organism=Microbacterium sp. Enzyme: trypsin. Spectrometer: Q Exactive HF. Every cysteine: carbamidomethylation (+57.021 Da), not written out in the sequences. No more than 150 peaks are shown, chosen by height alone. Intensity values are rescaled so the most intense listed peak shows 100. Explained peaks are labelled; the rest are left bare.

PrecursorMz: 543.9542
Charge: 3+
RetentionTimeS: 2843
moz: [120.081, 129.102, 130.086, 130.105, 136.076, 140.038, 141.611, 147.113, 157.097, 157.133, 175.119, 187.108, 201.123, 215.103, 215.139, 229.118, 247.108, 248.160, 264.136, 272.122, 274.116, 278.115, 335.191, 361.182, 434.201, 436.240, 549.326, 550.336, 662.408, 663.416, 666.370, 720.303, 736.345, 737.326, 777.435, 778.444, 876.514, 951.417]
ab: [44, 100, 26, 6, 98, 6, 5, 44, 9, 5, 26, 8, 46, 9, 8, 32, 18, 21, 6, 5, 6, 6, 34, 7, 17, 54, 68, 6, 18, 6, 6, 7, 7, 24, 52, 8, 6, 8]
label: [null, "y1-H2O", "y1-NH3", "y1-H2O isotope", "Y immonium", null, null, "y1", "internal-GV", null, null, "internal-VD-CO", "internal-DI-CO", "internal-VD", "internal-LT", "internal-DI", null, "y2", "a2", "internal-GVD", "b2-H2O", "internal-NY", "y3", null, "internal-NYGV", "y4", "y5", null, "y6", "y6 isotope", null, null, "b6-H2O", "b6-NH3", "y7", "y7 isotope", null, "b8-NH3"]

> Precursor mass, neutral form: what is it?
1628.841 Da, the result of (m/z minus 1.00728) times 3.

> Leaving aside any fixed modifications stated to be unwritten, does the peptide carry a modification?
No reportable modification.

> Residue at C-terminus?
Lysine, symbol K.

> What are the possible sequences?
{"QYKNYGVDILTSTK": 0.99}

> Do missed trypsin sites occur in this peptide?
Number missed: 1, directly after K3.

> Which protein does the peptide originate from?
Dihydrolipoyl dehydrogenase (lpdA, A0ACD4B9U1, Microbacterium maritypicum), residues 221 to 234.

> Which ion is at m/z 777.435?
The signal at m/z 777.435 corresponds to y7, namely the last 7 residues (DILTSTK), charge 1+.